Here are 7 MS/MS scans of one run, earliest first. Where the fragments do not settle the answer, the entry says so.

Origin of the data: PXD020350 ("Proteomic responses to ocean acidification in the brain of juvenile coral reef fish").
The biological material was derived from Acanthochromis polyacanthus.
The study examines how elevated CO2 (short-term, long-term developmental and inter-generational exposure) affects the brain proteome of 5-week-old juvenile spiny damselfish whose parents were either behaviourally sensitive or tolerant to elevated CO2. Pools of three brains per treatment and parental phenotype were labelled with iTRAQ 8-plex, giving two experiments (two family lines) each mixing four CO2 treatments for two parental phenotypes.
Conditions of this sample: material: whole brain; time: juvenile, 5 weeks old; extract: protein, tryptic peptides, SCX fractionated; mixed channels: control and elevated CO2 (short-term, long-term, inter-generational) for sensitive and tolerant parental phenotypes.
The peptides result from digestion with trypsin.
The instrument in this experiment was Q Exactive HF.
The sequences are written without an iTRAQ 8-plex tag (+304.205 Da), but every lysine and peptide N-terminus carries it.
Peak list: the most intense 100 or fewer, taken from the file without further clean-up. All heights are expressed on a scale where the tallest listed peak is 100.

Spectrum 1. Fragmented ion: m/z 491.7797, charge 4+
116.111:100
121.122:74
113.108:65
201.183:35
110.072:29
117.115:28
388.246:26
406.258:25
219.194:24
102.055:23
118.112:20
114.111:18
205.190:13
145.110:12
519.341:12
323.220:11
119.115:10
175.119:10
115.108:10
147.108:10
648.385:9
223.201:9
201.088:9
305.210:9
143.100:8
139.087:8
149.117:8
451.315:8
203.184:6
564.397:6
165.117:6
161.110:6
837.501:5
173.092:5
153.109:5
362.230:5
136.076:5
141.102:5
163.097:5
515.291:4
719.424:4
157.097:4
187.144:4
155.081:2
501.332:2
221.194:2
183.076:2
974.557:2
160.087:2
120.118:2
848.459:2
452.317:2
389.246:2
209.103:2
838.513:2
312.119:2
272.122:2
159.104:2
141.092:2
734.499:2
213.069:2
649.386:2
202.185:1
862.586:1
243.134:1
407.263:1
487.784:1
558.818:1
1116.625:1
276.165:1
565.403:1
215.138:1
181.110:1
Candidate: TLEAPSERMPPK - low, 55%
Peak assignments: reporter (116.111) | reporter (121.122) | reporter (113.108) | reporter (117.115) | b1 (406.258) | imm E (102.055) | reporter (118.112) | reporter (114.111) | b2 (519.341) | y3^2+ (323.220) | reporter (119.115) | reporter (115.108) | b3 (648.385) | whole tag (305.210) | y1 (451.315) | b4 (719.424) | b2-H2O (501.332) | reporter (120.118) | y1 iso1 (452.317) | b3 iso1 (649.386) | b1 iso1 (407.263)

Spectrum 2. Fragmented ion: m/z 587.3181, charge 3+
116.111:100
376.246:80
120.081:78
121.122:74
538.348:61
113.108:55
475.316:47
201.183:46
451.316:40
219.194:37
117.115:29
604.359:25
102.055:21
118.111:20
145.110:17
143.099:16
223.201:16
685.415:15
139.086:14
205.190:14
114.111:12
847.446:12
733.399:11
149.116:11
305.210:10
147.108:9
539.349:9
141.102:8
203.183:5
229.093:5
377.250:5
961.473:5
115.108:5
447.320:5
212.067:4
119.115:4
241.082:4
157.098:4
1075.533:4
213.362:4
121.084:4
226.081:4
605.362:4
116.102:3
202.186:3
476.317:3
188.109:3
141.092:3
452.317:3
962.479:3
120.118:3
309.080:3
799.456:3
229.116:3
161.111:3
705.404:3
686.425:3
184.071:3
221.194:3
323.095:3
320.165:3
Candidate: FTM[+15.9949]FNGGFSK - low, 55%
Peak assignments: reporter (116.111) | reporter (121.122) | y2 (538.348) | reporter (113.108) | y1 (451.316) | reporter (117.115) | reporter (118.111) | y3 (685.415) | reporter (114.111) | whole tag (305.210) | y2 iso1 (539.349) | int(NGG) (229.093) | b5 (961.473) | reporter (115.108) | reporter (119.115) | reporter (116.102) | y1 iso1 (452.317) | b5 iso1 (962.479) | reporter (120.118) | y5 (799.456)

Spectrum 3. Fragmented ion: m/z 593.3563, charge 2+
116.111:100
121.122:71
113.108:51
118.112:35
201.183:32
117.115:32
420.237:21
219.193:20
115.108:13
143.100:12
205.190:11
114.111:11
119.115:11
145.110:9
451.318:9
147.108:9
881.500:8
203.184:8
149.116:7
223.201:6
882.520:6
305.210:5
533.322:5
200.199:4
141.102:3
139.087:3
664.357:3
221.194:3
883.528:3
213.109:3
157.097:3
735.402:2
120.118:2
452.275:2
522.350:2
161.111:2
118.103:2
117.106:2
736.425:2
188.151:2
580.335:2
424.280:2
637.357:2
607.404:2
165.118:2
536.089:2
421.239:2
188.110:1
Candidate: SASGGAK - very low, 30%
Peak assignments: reporter (116.111) | reporter (121.122) | reporter (113.108) | reporter (118.112) | reporter (117.115) | reporter (115.108) | reporter (114.111) | reporter (119.115) | y1 (451.318) | whole tag (305.210) | b5 (664.357) | b6 (735.402) | reporter (120.118) | y2 (522.350) | reporter (118.103) | reporter (117.106)

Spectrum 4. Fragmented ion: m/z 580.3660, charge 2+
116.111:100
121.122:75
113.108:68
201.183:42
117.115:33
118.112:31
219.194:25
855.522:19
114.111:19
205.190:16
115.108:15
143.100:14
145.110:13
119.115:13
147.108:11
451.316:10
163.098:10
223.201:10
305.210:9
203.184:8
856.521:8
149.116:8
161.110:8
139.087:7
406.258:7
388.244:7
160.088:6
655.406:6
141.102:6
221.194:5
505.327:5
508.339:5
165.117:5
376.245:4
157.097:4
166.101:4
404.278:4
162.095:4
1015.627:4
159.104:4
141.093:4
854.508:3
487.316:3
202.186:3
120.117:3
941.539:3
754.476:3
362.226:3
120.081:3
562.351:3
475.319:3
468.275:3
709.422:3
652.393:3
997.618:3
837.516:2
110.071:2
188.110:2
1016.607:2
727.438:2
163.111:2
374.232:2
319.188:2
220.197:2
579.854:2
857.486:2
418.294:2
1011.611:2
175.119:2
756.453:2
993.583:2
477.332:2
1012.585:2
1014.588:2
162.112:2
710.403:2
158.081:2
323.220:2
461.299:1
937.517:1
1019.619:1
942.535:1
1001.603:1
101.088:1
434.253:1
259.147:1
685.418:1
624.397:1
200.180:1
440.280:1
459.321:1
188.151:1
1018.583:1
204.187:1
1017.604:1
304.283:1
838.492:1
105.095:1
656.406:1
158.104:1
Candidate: not identified

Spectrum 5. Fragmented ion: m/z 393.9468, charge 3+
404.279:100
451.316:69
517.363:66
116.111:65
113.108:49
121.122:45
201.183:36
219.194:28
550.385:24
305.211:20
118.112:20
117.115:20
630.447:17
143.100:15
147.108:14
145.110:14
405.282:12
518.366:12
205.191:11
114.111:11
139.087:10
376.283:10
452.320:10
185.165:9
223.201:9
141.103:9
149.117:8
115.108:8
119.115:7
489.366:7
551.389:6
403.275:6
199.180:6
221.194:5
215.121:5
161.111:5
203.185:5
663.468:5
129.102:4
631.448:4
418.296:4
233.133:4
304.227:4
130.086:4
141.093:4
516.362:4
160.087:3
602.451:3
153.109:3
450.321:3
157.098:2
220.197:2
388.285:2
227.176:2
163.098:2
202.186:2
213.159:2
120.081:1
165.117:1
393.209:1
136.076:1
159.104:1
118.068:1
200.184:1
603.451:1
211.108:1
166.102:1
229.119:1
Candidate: no confident match

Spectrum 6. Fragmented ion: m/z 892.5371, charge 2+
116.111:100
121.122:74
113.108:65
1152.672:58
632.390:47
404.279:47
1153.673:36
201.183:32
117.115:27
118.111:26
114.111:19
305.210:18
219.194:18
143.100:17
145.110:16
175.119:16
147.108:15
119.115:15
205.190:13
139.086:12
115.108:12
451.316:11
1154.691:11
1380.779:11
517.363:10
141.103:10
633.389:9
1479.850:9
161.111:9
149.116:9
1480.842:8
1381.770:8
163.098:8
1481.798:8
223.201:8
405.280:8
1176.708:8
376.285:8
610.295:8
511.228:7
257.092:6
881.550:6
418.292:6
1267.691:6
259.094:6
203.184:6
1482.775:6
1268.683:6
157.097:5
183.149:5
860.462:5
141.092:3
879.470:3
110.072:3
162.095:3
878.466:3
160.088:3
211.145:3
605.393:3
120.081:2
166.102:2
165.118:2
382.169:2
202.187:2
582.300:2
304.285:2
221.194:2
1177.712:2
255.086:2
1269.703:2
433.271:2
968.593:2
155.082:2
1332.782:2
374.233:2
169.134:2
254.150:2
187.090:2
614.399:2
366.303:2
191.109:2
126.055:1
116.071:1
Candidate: VLDPSSPLGLALAAR - moderate, 80%
Peak assignments: reporter (116.111) | reporter (121.122) | reporter (113.108) | y12 (1152.672) | b3 (632.390) | b1 (404.279) | y12 iso1 (1153.673) | reporter (117.115) | reporter (118.111) | reporter (114.111) | whole tag (305.210) | y1 (175.119) | reporter (119.115) | reporter (115.108) | y14 (1380.779) | b2 (517.363) | b3 iso1 (633.389) | b1 iso1 (405.280) | a1 (376.285) | y9 (881.550) | y13 (1267.691) | y13 iso1 (1268.683) | y10 (968.593) | y6 (614.399)

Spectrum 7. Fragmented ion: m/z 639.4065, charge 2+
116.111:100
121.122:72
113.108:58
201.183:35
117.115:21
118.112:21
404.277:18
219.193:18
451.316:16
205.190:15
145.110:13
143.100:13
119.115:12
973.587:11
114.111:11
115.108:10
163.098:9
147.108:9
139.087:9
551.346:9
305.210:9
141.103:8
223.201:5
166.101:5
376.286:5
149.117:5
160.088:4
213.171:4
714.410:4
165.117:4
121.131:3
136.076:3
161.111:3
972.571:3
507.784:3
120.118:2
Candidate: no peptide assigned